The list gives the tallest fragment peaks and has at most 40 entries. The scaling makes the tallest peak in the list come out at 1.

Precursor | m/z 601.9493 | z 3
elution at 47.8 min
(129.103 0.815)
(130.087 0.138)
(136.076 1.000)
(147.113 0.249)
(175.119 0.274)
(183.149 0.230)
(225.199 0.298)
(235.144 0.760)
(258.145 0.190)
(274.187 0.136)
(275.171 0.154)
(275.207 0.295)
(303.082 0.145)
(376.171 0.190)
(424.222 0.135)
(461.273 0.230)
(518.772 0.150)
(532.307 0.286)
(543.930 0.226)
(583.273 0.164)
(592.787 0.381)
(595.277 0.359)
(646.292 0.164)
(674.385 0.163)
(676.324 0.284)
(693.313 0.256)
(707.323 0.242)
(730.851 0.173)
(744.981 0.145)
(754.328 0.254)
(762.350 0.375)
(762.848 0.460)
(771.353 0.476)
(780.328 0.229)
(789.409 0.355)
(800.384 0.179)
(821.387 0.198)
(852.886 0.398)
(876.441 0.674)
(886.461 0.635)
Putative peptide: VYQM(ox)DHQPLNTGEQK
Estimated probability: 0.99
Other possibilities: none close
PTMs: oxidation on M4
Molecular formula: C76H118N22O27S
Cleavages seen: 8 of 14
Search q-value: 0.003
Taxon: Drosophila melanogaster
Measured neutral mass: 1802.826 Da
Order taken from the database: M4-Q7, N10-E13
Peak identities:
y1-H2O 129.103
y1-NH3 130.087
immonium Y 136.076
y1 147.113
a2 235.144
y2-NH3 258.145
y2 275.171
y6 676.324
y12(2+) 707.323
y13-H2O(2+) 762.350
y13-H2O(2+) iso1 762.848
y13(2+) 771.353
y7 789.409
y14(2+) 852.886
y8 886.461

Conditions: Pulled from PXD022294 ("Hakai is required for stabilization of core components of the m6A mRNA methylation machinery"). The sample comes from Drosophila melanogaster. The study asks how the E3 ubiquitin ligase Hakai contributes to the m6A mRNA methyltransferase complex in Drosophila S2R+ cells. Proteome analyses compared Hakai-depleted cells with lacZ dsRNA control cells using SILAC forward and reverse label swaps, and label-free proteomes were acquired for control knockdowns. Sample conditions: strain: S2R+; material: cells; genotype: control knockdown (lacZ dsRNA). Enzyme: trypsin. MS instrument: Q Exactive Plus | fragmentation: HCD.